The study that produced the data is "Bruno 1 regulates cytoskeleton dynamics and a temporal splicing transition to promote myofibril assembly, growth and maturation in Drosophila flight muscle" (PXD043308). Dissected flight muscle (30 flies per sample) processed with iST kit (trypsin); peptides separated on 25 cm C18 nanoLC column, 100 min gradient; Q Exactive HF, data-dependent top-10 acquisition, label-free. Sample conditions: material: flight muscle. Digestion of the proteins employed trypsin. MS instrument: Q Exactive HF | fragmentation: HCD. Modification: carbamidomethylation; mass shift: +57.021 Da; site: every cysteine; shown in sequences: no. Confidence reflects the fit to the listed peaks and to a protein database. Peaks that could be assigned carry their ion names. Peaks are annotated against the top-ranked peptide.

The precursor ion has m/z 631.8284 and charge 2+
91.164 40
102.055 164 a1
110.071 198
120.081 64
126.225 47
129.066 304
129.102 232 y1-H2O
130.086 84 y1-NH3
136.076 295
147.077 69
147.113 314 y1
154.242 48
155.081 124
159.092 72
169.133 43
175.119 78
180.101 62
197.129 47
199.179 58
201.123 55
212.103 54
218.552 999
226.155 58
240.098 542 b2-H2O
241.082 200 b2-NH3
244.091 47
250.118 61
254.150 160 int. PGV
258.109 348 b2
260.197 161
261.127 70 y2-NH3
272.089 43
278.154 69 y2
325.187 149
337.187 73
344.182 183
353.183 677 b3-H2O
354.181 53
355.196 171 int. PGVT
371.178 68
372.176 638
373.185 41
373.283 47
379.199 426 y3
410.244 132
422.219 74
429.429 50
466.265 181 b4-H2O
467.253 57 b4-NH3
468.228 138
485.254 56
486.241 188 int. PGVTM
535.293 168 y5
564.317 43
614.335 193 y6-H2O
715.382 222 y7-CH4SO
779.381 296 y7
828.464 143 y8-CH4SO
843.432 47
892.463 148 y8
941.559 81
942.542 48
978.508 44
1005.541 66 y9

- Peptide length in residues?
  Its length is 11 residues.

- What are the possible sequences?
  EQLLM[Oxidation]PGVTMK
Match confidence: 99%
Other candidates: none close

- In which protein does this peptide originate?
  Larval serum protein 1 beta chain (Lsp1beta, P11996), residues 509 to 519.